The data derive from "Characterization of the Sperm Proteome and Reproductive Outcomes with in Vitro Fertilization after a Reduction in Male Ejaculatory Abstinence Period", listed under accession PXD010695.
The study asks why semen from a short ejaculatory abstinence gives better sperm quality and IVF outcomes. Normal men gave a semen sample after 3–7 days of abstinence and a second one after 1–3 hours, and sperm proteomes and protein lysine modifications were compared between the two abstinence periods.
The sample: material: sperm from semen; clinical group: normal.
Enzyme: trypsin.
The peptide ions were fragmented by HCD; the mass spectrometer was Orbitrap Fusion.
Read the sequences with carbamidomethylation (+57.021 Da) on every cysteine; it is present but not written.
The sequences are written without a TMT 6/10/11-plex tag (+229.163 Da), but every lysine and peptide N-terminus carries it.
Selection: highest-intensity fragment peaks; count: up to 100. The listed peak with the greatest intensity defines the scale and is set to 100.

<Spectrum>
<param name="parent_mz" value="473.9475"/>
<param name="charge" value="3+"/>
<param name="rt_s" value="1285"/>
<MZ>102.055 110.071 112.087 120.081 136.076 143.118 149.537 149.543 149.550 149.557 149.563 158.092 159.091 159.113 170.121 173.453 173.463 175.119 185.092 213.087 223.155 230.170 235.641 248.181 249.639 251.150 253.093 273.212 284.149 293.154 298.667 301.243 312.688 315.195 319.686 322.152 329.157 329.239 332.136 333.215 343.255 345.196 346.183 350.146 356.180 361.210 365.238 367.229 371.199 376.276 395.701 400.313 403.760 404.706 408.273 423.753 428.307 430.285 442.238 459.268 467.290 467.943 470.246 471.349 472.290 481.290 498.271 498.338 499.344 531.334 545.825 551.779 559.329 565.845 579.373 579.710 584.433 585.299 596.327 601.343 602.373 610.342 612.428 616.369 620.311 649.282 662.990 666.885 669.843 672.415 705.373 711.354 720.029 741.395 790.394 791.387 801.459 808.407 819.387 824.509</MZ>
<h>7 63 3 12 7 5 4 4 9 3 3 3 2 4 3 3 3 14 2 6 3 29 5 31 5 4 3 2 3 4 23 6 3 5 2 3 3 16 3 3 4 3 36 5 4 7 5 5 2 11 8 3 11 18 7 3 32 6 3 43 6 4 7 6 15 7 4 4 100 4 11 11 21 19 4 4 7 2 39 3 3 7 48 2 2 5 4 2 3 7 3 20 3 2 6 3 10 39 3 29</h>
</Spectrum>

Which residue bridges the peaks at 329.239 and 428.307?
The spacing of 99.068 matches valine (V), whose residue mass is 99.068.

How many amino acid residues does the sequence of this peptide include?
11 residues.

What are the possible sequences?
VVALPDHLGNR
Confidence: confident
Other candidates: none found

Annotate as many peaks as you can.
y1 +R = 175.12, y3 +GN = 346.18, y4 +L = 459.27, y5 +H = 596.33, y5(2+) = 298.67, y6 +D = 711.35, y6(2+) = 356.18, y7 +P = 808.41, y7(2+) = 404.71, b1 +V = 329.24, b2 +V = 428.31, b3 +A = 499.34, b4 +L = 612.43, b6 +PD = 824.51, b7(2+) +H = 481.29, y1-17 = 158.09, y3-17 = 329.16, y4-17 = 442.24, y7-18 = 790.39, y7-17 = 791.39, y7-18(2+) = 395.70, a1 = 301.24, a2 = 400.31, a3 = 471.35, a4 = 584.43, precursor-18(3+) = 467.94, PD-28 internal = 185.09, PD internal = 213.09, HL-28 internal = 223.16, HL internal = 251.15, DH internal = 253.09, PDH internal = 350.15, immonium H = 110.07, immonium R-17 = 112.09, whole tag = 230.17

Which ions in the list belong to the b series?
b1, b2, b3, b4, b6 and b7.

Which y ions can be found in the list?
y1, y3, y4, y5, y6 and y7.